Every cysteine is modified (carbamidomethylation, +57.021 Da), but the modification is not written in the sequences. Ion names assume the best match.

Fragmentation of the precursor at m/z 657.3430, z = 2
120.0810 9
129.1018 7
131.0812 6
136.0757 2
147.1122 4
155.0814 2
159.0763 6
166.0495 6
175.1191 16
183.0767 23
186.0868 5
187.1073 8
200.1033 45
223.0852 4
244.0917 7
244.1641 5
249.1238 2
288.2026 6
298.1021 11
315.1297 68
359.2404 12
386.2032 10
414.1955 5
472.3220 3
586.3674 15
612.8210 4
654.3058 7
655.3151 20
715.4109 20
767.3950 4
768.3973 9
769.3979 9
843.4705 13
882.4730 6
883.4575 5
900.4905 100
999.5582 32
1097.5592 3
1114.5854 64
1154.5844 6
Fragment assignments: y1 +R = 175.1191, y2 +I = 288.2026, y3 +A = 359.2404, y4 +L = 472.3220, y5 +N = 586.3674, y6 +E = 715.4109, y7 +Q = 843.4705, y8 +G = 900.4905, y9 +V = 999.5582, y10 +D = 1114.5854, b2 +AQ = 200.1033, b3 +D = 315.1297, b4 +V = 414.1955, y8-H2O = 882.4730, y8-NH3 = 883.4575, y10-NH3 = 1097.5592, y11-H2O^2 = 612.8210, b2-NH3 = 183.0767, b3-NH3 = 298.1021, a4 = 386.2032, int GQ = 186.0868, int QD = 244.0917
Sequence: AQDVGQENLAIR
Match probability: 99%
Error: -1.6 ppm
Backbone bonds with an ion: 10 of 11
Measured neutral mass: 1312.671 Da

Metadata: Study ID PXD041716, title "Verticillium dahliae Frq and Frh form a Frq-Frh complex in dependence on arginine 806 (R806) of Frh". Source species: Verticillium dahliae JR2. The sample: strain: JR2; material: mycelium; medium: simulated xylem medium; time: 2 days; extract: GFP pull-down eluate. Cleaved with trypsin. Data acquired on Q Exactive HF. Where isotope peaks gave a fragment's charge, it was converted to its singly charged m/z.